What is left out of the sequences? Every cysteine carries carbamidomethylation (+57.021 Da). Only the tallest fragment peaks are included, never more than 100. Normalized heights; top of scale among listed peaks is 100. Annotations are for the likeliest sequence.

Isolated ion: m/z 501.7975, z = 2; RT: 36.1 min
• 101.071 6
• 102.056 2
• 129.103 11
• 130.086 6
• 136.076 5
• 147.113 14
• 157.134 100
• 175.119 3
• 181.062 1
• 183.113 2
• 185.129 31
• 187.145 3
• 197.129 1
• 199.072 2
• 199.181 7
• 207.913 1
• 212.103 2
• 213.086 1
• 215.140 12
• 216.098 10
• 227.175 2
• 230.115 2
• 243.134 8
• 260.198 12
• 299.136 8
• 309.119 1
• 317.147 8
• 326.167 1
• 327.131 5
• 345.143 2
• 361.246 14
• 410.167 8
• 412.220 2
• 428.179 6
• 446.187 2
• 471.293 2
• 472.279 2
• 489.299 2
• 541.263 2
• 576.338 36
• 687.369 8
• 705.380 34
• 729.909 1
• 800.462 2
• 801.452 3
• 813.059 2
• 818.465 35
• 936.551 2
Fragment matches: 157.134 = a2; 576.338 = y5; 818.465 = y7; 705.380 = y6; 185.129 = b2; 147.113 = y1; 361.246 = y3; 260.198 = y2; 215.140 = internal TL; 129.103 = y1-H2O; 216.098 = internal SQ; 687.369 = y6-H2O; 317.147 = internal SQT; 299.136 = internal SQT-H2O; 243.134 = internal LE; 199.181 = internal LL-CO; 130.086 = y1-NH3; 101.071 = imm. Q; 327.131 = internal ESQ-H2O; 187.145 = internal TL-CO; 230.115 = internal QT; 212.103 = internal QT-H2O; 227.175 = internal LL; 472.279 = y4-NH3; 446.187 = internal ESQT; 345.143 = internal ESQ; 102.056 = imm. E; 471.293 = y4-H2O; 197.129 = internal TL-H2O
Peptide call: ALLESQTLK (confidence 0.99)
Formula: C44H79N11O15 | Calculated mass: 1001.5757 Da | Precursor error: +4.7 ppm | Intensity explained: 89% | Bond coverage: 6 of 8 | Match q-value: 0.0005 | From protein: ABC transporter substrate-binding protein (HMPREF9195_00521, A0AA87NSU5) | Residues: 361-369 | Measured neutral mass: 1001.580 Da | Residues whose order the peaks leave open: A1-L2, S5-Q6

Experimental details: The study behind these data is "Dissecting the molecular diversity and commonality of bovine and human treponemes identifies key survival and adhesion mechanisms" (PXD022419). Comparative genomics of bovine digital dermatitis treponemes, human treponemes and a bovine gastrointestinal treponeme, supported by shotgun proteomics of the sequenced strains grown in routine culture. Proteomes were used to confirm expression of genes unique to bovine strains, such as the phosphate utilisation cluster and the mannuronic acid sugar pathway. The sample: organism: Treponema sp. T19; material: cell pellet. Digestion enzyme: trypsin. The mass spectrometer used for acquisition was Q Exactive.